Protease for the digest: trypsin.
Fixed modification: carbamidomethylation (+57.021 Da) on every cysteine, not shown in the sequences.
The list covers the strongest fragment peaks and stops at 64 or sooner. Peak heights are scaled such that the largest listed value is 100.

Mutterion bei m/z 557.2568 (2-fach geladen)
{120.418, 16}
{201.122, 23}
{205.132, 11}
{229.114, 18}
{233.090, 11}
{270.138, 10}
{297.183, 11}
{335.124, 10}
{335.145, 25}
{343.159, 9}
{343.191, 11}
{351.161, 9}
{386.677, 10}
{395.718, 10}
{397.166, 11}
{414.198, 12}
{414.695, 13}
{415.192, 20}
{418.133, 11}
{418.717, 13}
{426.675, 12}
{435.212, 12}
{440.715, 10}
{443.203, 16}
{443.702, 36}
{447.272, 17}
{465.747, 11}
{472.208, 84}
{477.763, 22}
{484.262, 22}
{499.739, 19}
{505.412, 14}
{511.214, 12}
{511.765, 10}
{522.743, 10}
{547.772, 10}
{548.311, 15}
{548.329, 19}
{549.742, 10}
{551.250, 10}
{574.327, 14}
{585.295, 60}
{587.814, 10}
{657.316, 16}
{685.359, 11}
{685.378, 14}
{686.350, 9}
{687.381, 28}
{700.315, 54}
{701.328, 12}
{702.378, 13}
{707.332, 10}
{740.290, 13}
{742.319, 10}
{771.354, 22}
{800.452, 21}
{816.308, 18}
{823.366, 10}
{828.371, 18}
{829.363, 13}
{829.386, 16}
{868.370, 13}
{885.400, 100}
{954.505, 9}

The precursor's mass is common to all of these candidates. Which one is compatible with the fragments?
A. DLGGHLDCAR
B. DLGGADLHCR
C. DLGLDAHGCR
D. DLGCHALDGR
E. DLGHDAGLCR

DLGGADLHCR, listed as B. Match counts for b and y ions: 9 for A, 13 for B, 8 for C, 6 for D and 7 for E.

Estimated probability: 99%
Assignments: y2 +CR at 335.15, y3 +H at 472.21, y4 +L at 585.30, y5 +D at 700.32, y6 +A at 771.35, y7 +G at 828.37, y7^2 at 414.70, y8 +G at 885.40, y8^2 at 443.20, y9^2 +L at 499.74, b2 +DL at 229.11, b4 +GG at 343.16, b5 +A at 414.20, y8-17 at 868.37, b6-18 at 511.21, a2 at 201.12